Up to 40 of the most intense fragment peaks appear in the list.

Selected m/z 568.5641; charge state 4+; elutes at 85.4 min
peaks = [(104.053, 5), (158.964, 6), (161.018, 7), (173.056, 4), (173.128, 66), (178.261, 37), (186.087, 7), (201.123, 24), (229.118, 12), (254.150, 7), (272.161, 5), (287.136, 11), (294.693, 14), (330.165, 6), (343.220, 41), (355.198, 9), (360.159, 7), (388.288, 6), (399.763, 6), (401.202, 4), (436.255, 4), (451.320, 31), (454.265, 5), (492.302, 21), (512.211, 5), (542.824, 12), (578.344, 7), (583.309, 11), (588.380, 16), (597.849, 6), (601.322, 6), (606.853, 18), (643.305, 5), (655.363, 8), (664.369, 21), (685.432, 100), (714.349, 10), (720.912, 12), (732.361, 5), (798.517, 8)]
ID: SIATVEMVIDGATGQLPHK[TMTpro] (99%)
PTMs: a TMTpro tag on K19
Chemical formula: C93[13C]7H168N24[15N]2O31S
Calculated mass: 2270.2265 Da
Share of listed intensity explained: 88%
Backbone bonds with an ion: 14 of 18
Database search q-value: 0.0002
Protein: Titin (Ttn, A2ASS6)
Order not shown by the fragments: S1-I2, T4-E6, G14-Q15
Ion assignments:
  451.320 y1
  588.380 y2
  294.693 y2^2
  685.432 y3
  343.220 y3^2
  798.517 y4
  399.763 y4^2
  492.302 y6^2
  542.824 y7^2
  578.344 y8^2
  606.853 y9^2
  664.369 y10^2
  720.912 y11^2
  201.123 b2
  272.161 b3
  601.322 b6
  732.361 b7
  597.849 y9-H2O^2
  655.363 y10-H2O^2
  254.150 b3-H2O
  355.198 b4-H2O
  454.265 b5-H2O
  583.309 b6-H2O
  714.349 b7-H2O
  173.128 a2
  173.056 DG internal
  186.087 GQ internal
  229.118 VE internal
  287.136 TGQ internal
  330.165 TVE internal
  360.159 VEM internal
  401.202 ATVE internal
  104.053 Imm-M

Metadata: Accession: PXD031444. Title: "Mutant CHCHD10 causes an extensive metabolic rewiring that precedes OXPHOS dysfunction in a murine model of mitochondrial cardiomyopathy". Source organism: Mus musculus. Conditions of this sample: material: heart. Proteins were cut into peptides with trypsin. Instrument: Orbitrap Fusion Lumos (fragmentation by HCD).